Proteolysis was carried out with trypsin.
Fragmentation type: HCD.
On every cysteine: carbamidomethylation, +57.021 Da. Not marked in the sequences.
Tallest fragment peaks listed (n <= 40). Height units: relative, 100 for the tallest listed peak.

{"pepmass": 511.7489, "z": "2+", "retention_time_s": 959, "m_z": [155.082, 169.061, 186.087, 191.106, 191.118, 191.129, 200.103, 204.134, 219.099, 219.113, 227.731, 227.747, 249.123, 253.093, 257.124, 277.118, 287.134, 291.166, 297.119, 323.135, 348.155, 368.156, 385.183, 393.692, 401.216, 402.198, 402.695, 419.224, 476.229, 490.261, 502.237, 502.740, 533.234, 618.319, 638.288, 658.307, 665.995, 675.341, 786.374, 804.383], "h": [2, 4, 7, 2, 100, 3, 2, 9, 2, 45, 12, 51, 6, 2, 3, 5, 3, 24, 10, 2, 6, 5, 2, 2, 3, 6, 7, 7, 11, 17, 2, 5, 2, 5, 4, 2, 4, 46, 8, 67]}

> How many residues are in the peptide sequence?
It contains 10 residues.

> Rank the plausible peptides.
{"AFEGQAQSGK": "confident, 99%"}

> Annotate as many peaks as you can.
[(191.118, "a2"), (804.383, "y8"), (675.341, "y7"), (219.113, "b2"), (291.166, "y3"), (490.261, "y5"), (476.229, "y9++"), (204.134, "y2"), (786.374, "y8-H2O"), (402.695, "y8++"), (186.087, "internal GQ"), (419.224, "y4"), (348.155, "b3"), (249.123, "internal FE-CO"), (402.198, "y4-NH3"), (502.740, "prec-H2O++"), (618.319, "y6"), (277.118, "internal FE"), (401.216, "y4-H2O"), (257.124, "internal GQA"), (287.134, "internal AQS"), (200.103, "internal QA"), (385.183, "internal GQAQ"), (533.234, "b5"), (393.692, "y8-H2O++")]

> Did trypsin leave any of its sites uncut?
No missed cleavages.

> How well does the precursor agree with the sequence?
Using the theoretical m/z of 511.7487, one obtains an error of +0.4 ppm.